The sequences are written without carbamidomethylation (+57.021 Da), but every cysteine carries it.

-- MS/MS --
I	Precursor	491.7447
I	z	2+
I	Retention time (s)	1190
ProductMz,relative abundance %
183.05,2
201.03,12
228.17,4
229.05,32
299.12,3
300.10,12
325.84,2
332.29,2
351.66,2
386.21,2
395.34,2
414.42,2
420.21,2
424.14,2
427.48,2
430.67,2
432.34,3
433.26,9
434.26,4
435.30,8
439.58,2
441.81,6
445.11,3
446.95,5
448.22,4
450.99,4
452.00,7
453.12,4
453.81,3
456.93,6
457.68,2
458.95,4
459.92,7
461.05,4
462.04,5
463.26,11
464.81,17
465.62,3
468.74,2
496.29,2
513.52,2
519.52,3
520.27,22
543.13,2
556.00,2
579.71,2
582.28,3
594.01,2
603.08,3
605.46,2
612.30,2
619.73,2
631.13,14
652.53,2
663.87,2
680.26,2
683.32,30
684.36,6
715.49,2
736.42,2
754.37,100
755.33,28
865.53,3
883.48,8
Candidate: VQ(+0.98)AYSTAGGK
Confidence in the match: 95%
Modifications: deamidation on Q2
Formula: C42H67N11O16
Calculated mass: 981.4767 Da
Cleavages seen: 5 of 9
Assigned peaks: 201.03: a2; 229.05: b2; 300.10: b3; 433.26: y5; 434.26: y5 13C; 435.30: a4; 445.11: b4-H2O; 463.26: b4; 520.27: y6; 683.32: y7; 684.36: y7 13C; 736.42: y8-H2O; 754.37: y8; 755.33: y8 13C; 883.48: y9

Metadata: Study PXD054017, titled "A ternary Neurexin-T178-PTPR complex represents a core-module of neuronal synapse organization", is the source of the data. Species in the dataset: Mus musculus and Rattus norvegicus. Sample conditions: material: brain membrane fraction; treatment: affinity purification with anti-TAFA1; method: Orbitrap Elite, CID top10. The digesting enzyme was trypsin. The peptide ions were fragmented by CID. Low-resolution MS/MS; allow 0.5 m/z on fragment masses.